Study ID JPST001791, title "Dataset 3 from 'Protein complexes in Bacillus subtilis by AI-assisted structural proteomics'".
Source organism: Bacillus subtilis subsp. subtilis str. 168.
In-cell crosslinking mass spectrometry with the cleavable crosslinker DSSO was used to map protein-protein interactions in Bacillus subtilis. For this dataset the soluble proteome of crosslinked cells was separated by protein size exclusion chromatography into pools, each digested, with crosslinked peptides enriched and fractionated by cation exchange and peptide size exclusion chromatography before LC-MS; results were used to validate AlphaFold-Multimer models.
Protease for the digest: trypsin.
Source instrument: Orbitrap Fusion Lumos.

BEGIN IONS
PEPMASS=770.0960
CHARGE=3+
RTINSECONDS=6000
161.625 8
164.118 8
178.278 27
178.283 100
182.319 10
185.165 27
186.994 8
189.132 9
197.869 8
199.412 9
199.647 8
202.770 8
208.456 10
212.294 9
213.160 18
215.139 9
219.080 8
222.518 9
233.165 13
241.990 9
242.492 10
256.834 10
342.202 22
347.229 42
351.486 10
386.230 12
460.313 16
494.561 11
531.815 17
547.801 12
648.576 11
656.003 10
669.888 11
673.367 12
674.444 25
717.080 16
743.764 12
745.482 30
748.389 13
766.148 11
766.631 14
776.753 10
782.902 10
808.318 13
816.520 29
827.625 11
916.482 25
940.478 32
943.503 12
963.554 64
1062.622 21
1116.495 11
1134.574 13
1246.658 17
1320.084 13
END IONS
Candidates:
* VLELDIASEYLVM(ox)AATLLSIK (prob. 0.99)
Modifications: oxidation on M13; Elemental formula: C105H178N22O33S; Share of listed intensity explained: 36%; Bond coverage: 10 of 20; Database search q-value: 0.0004; Source protein: Segregation and condensation protein A (scpA, P35154); Position in protein: 50-70; Taxon: Bacillus subtilis; Residues the ladder does not order: V1-L2, L4-E9, Y10-L11, T16-L17, S19-K21
Peak identities:
  185.165 a2
  213.160 b2
  342.202 b3
  347.229 y3
  460.313 y4
  531.815 y10(2+)
  669.888 y12(2+)
  674.444 y6
  745.482 y7
  816.520 y8
  963.554 y9
  1062.622 y10
  1246.658 b11